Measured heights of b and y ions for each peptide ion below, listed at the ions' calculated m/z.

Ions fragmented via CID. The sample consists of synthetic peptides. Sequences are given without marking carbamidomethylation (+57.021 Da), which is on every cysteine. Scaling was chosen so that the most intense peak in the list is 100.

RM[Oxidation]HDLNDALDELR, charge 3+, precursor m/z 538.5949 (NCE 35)
175.119 3 y1
209.126 1 y3²⁺
221.105 2 b3²⁺
266.640 1 y4²⁺
278.618 20 b4²⁺
288.203 24 y2
304.144 1 b2
323.182 2 y5²⁺
335.160 21 b5²⁺
358.701 1 y6²⁺
392.182 28 b6²⁺
416.214 3 y7²⁺
417.246 21 y3
441.203 13 b3
449.695 87 b7²⁺
473.235 5 y8²⁺
485.214 100 b8²⁺
529.777 48 y9²⁺
532.273 69 y4
541.756 1 b9²⁺
556.230 15 b4
587.291 2 y10²⁺
599.269 18 b10²⁺
645.357 58 y5
655.820 6 y11²⁺
663.791 20 b11²⁺
669.314 30 b5
716.394 29 y6
720.333 2 b12²⁺
729.338 1 y12²⁺
783.357 2 b6
831.421 18 y7
898.384 2 b7
945.464 19 y8
969.421 3 b8
1058.548 2 y9
1082.505 1 b9
1173.575 1 y10

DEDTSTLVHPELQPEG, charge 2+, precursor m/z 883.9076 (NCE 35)
302.135 38 y3
360.104 1 b3
430.193 3 y4
461.151 4 b4
503.254 1 y9²⁺
543.277 1 y5
548.183 1 b5
548.251 1 b10²⁺
610.320 2 y11²⁺
649.231 3 b6
669.315 1 b12²⁺
672.320 2 y6
704.359 3 y13²⁺
733.344 6 b13²⁺
762.315 6 b7
769.373 12 y7
781.870 7 b14²⁺
826.394 7 y15²⁺
846.392 28 b15²⁺
861.384 21 b8
906.432 26 y8
998.443 12 b9
1005.500 14 y9
1095.495 1 b10
1118.584 8 y10
1219.632 5 y11
1224.538 5 b11
1306.664 3 y12
1337.622 12 b12
1407.711 1 y13
1465.681 100 b13
1522.738 1 y14
1562.733 1 b14
1651.781 1 y15

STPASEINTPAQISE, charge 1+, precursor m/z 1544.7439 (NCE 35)
444.209 1 b5
476.235 1 y4
547.272 1 y5
573.251 1 b6
644.325 57 y6
686.336 2 b7
745.373 20 y7
800.378 3 b8
859.416 16 y8
901.426 29 b9
972.500 10 y9
998.479 1 b10
1069.516 6 b11
1101.542 4 y10
1188.574 7 y11
1197.575 20 b12
1259.611 1 y12
1310.659 75 b13
1356.664 100 y13
1397.691 17 b14
1457.712 1 y14

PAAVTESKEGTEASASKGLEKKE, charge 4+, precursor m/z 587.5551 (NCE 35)
169.097 4 b2
216.131 4 y5³⁺
235.138 1 y6³⁺
240.134 17 b3
267.150 1 y4²⁺
276.155 13 y2
277.836 1 y7³⁺
306.847 1 y8³⁺
323.692 2 y5²⁺
330.526 1 y9³⁺
339.203 10 b4
352.203 9 y6²⁺
359.536 2 y10³⁺
383.215 4 y11³⁺
392.714 2 b8²⁺
404.250 12 y3
416.250 4 y7²⁺
426.230 3 y12³⁺
440.250 6 b5
457.235 7 b9²⁺
459.766 7 y8²⁺
459.912 7 y13³⁺
478.919 5 y14³⁺
495.285 8 y9²⁺
533.293 16 y4
536.269 6 b11²⁺
538.801 31 y10²⁺
548.941 4 b17³⁺
564.632 17 y16³⁺
567.948 10 b18³⁺
569.293 37 b6
574.320 21 y11²⁺
600.791 5 b12²⁺
605.643 3 b19³⁺
636.309 2 b13²⁺
636.657 10 y18³⁺
638.841 11 y12²⁺
646.377 8 y5
656.325 11 b7
670.339 31 y19³⁺
679.825 8 b14²⁺
689.365 10 y13²⁺
691.355 14 b21³⁺
703.362 75 y20³⁺
703.398 75 y6
715.344 15 b15²⁺
717.875 46 y14²⁺
734.053 16 b22³⁺
750.720 100 y22³⁺
782.397 63 y15²⁺
784.420 6 b8
822.907 3 b17²⁺
831.493 6 y7
846.444 4 y16²⁺
851.418 1 b18²⁺
889.960 10 y17²⁺
907.960 1 b19²⁺
913.463 3 b9
918.525 4 y8
954.481 8 y18²⁺
970.484 2 b10
972.481 7 b20²⁺
989.563 8 y9
1005.005 15 y19²⁺
1036.529 2 b21²⁺
1054.540 1 y20²⁺
1071.532 1 b11
1076.595 2 y10
1090.058 1 y21²⁺
1100.576 1 b22²⁺
1125.577 1 y22²⁺
1147.632 1 y11
1200.574 1 b12
1271.611 1 b13
1276.674 1 y12
1358.643 1 b14
1429.681 1 b15
1516.713 1 b16

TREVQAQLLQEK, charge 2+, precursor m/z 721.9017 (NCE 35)
258.156 29 b2
276.155 15 y2
343.185 3 b6²⁺
387.199 38 b3
404.214 20 y3
407.214 7 b7²⁺
415.243 1 y7²⁺
463.756 10 b8²⁺
479.272 1 y8²⁺
486.267 15 b4
517.298 37 y4
520.298 8 b9²⁺
528.806 3 y9²⁺
584.328 5 b10²⁺
593.327 10 y10²⁺
614.326 29 b5
630.382 35 y5
648.849 17 b11²⁺
685.363 30 b6
758.441 7 y6
813.421 63 b7
829.478 19 y7
926.505 75 b8
957.536 12 y8
1039.589 100 b9
1056.605 9 y9
1167.648 62 b10
1185.647 8 y10
1296.691 43 b11

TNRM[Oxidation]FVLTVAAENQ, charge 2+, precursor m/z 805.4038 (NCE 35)
261.119 8 y2
372.199 5 b3
390.162 6 y3
461.199 13 y4
490.255 1 b8²⁺
519.234 2 b4
532.236 35 y5
539.789 2 b9²⁺
575.308 4 b10²⁺
610.826 5 b11²⁺
631.305 15 y6
666.303 13 b5
675.348 12 b12²⁺
697.858 3 y12²⁺
732.352 53 y7
732.369 53 b13²⁺
754.880 1 y13²⁺
765.371 33 b6
845.436 20 y8
878.455 46 b7
944.505 4 y9
979.503 26 b8
1078.571 100 b9
1091.573 1 y10
1149.609 43 b10
1220.646 28 b11
1238.609 1 y11
1349.688 22 b12
1394.710 1 y12
1463.731 5 b13
1508.753 1 y13

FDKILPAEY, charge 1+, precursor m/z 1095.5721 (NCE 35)
311.124 1 y2
382.161 1 y3
391.198 4 b3
479.214 32 y4
504.282 22 b4
592.298 25 y5
617.366 100 b5
705.382 2 y6
714.419 3 b6
785.456 12 b7
833.477 12 y7
914.498 57 b8
948.504 1 y8

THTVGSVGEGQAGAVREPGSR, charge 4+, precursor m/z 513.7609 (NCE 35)
175.119 1 y1
208.616 1 y4²⁺
239.114 2 b2
248.629 1 b5²⁺
262.151 1 y2
267.484 1 y7³⁺
273.138 1 y5²⁺
292.145 2 b6²⁺
310.170 1 y9³⁺
319.172 11 y3
333.849 2 y10³⁺
340.162 1 b3
341.680 14 b7²⁺
351.188 3 y6²⁺
370.190 15 b8²⁺
376.535 3 y11³⁺
395.543 12 y12³⁺
400.722 6 y7²⁺
416.225 5 y4
434.712 32 b9²⁺
436.241 8 y8²⁺
439.230 10 b4
457.564 89 y14³⁺
463.222 13 b10²⁺
464.752 100 y9²⁺
490.587 14 y15³⁺
496.251 5 b5
500.270 69 y10²⁺
503.259 4 b16³⁺
519.597 1 y16³⁺
527.252 5 b11²⁺
538.605 1 y17³⁺
545.268 3 y5
546.273 4 b17³⁺
562.770 40 b12²⁺
564.299 32 y11²⁺
571.627 1 y18³⁺
578.624 1 b18³⁺
583.283 15 b6
591.281 1 b13²⁺
592.810 64 y12²⁺
597.631 1 b19³⁺
605.310 1 y19³⁺
626.799 3 b14²⁺
650.996 1 y20³⁺
657.331 35 y13²⁺
676.334 1 b15²⁺
682.352 30 b7
685.842 98 y14²⁺
701.369 1 y6
735.376 1 y15²⁺
739.373 8 b8
754.384 1 b16²⁺
778.892 1 y16²⁺
807.403 1 y17²⁺
856.937 1 y18²⁺
868.416 5 b9
871.474 1 y8
907.461 1 y19²⁺
925.437 1 b10
928.496 1 y9
939.459 1 b20²⁺
1053.496 1 b11

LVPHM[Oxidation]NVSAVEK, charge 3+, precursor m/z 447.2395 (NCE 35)
147.113 1 y1
213.160 100 b2
223.634 1 y4²⁺
267.150 1 y5²⁺
276.155 1 y2
310.213 1 b3
373.706 2 y7²⁺
404.213 15 b7²⁺
483.247 1 b9²⁺
515.753 1 y9²⁺
532.781 4 b10²⁺
533.293 12 y5
594.307 1 b5
597.303 2 b11²⁺
613.814 4 y11²⁺
632.361 1 y6
708.350 2 b6
746.404 1 y7
807.418 1 b7
893.440 1 y8
894.450 1 b8
965.487 1 b9